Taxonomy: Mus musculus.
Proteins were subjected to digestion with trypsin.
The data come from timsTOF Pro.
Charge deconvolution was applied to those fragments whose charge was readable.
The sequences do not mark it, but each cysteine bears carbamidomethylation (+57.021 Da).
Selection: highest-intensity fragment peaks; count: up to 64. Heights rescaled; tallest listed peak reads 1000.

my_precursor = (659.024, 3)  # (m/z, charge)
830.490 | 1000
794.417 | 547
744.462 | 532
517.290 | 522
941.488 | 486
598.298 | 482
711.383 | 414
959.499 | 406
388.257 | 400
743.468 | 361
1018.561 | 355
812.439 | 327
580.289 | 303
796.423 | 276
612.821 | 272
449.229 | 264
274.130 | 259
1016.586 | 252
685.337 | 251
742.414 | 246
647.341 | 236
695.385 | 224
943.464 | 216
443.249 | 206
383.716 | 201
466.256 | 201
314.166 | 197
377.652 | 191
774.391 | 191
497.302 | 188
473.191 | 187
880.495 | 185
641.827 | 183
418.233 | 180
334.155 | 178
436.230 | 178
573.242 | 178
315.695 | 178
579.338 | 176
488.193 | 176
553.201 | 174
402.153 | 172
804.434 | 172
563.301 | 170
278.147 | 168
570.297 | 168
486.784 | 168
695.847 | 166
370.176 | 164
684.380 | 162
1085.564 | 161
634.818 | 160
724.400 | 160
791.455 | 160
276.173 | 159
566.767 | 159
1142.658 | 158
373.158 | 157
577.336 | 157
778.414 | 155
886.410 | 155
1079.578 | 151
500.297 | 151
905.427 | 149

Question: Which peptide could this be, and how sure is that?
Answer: PHLSYLTFWSLLELQK
Confidence: very strong, 99%
Lower-ranked matches: none close

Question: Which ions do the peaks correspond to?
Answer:
m/z 830.49: y7
m/z 794.42: b13^2
m/z 517.29: y4
m/z 941.49: b8-18
m/z 598.30: b5
m/z 711.38: b6
m/z 959.50: b8
m/z 388.26: y3
m/z 743.47: y6
m/z 812.44: b7
m/z 580.29: b5-18
m/z 1016.59: y8
m/z 443.25: internal-SLLE
m/z 315.70: y5^2

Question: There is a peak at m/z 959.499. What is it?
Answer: The ion b8 gives the peak at m/z 959.499; it corresponds to the first 8 residues (PHLSYLTF), charge 1+.

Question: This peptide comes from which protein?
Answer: Band 3 anion transport protein (Slc4a1, P04919), residues 111 to 126.

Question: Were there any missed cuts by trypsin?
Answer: The peptide contains none.